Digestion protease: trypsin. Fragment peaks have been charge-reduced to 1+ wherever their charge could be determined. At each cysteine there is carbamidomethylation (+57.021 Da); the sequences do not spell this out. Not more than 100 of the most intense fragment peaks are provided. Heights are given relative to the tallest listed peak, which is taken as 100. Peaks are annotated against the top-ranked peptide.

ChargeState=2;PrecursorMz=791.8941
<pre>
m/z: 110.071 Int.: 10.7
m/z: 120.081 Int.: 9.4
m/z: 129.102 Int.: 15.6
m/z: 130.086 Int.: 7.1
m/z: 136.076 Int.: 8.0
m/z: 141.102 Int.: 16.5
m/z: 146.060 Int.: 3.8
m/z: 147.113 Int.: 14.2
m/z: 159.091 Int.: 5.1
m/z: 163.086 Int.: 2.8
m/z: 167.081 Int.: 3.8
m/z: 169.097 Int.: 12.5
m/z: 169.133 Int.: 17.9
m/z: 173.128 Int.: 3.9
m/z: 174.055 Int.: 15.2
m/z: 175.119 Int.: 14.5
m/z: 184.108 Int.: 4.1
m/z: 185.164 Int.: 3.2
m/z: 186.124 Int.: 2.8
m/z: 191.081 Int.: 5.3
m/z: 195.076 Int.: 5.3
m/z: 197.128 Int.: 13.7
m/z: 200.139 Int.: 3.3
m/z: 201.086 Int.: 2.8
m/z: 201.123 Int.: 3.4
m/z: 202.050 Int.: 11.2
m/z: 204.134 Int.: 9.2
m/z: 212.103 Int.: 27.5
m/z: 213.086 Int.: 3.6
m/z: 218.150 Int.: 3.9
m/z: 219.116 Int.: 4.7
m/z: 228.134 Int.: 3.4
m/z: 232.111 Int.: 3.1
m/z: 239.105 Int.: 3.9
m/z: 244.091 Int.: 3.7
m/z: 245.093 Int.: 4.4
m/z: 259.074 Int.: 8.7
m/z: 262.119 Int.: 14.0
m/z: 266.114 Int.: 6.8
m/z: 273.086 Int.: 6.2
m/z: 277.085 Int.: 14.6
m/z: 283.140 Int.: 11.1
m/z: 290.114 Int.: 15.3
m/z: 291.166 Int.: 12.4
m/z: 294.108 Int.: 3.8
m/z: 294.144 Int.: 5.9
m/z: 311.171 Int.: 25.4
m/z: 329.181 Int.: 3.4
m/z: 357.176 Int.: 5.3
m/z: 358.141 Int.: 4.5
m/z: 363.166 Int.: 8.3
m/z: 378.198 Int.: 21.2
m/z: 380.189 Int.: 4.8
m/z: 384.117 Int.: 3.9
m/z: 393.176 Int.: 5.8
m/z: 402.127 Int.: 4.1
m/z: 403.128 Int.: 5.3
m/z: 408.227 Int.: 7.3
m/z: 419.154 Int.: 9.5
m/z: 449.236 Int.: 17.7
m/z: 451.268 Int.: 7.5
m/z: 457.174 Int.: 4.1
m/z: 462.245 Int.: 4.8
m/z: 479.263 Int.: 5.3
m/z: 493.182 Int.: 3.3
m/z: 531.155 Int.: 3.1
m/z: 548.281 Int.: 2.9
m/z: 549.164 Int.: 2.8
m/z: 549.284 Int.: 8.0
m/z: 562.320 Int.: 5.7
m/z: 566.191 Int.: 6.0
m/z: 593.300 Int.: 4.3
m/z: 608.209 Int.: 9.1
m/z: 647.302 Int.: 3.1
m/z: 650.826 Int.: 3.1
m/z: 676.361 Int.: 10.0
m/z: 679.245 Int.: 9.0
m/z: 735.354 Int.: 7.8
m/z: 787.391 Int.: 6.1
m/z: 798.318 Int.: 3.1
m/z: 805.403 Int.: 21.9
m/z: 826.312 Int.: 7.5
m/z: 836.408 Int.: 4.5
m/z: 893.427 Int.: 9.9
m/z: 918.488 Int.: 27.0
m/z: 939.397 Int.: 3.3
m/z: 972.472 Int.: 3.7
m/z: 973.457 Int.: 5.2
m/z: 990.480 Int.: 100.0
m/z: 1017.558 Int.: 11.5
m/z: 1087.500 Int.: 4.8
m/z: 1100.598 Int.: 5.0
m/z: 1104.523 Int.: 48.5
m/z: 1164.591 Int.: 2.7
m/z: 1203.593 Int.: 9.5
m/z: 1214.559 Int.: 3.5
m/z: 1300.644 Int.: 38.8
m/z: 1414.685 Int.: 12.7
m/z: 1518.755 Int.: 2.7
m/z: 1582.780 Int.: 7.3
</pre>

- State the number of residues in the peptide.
  Number of residues: 15.

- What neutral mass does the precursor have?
  1581.774 Da, calculated as (m/z − 1.00728) × 2.

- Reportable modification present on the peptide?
  No, none to report.

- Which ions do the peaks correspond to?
  y1 = 175.119, y4 = 462.245, y5 = 549.284, y6 = 735.354, y7 = 836.408, y8 = 893.427, y9 = 990.480, y10 = 1104.523, y11 = 1203.593, y12 = 1300.644, y12++ = 650.826, y13 = 1414.685, b2 = 169.097, b3 = 283.140, b4 = 380.189, b5 = 479.263, b6 = 593.300, y9-H2O = 972.472, y9-NH3 = 973.457, y10-NH3 = 1087.500, b3-NH3 = 266.114, b4-NH3 = 363.166, a2 = 141.102, a5 = 451.268, p = 1582.780, internal NPV = 311.171, imm(W) = 159.091

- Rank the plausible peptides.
  APNPVNPGTWSGMVR [firm]

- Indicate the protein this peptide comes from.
  LOW QUALITY PROTEIN: enhancer of mRNA-decapping protein 4 (LOC118273582, A0A9R0ENE5, Spodoptera frugiperda), residues 86 to 100; number of other genes with the same peptide: 1.

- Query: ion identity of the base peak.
  The ion at m/z 990.480 is y9, corresponding to the last 9 residues (PGTWSGMVR), charge 1+.

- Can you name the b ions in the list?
  b2, b3, b4, b5 and b6.